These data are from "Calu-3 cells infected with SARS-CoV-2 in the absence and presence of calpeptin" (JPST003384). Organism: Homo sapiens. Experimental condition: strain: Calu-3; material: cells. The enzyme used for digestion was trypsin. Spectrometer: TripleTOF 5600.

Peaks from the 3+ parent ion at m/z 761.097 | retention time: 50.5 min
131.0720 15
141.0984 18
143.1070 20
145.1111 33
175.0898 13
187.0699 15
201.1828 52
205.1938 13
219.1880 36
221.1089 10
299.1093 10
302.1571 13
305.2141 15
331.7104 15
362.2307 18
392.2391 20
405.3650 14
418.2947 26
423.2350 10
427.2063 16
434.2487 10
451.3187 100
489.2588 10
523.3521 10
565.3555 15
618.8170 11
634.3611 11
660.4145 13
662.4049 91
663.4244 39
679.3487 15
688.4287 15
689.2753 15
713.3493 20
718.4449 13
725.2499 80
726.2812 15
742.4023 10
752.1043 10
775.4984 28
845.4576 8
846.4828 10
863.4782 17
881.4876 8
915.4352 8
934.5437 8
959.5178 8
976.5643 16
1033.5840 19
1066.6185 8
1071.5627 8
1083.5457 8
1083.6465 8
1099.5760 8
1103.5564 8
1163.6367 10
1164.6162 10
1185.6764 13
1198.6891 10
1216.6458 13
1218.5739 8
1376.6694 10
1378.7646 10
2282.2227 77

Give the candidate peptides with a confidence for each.
[+304.2054]-SIQETLGESGSLLPNK[+304.2054] (prob. 99%)

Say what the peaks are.
- intact tag, 305.2141
- y3++, 331.7104
- y1+, 451.3187
- y2+, 565.3555
- y4+, 775.4984
- b5+, 863.4782
- b6+, 976.5643
- b7+, 1033.5840

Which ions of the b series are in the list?
b5, b6 and b7.

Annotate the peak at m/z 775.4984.
What appears at m/z 775.4984 is y4+, namely the last 4 residues (LPNK), charge 1+.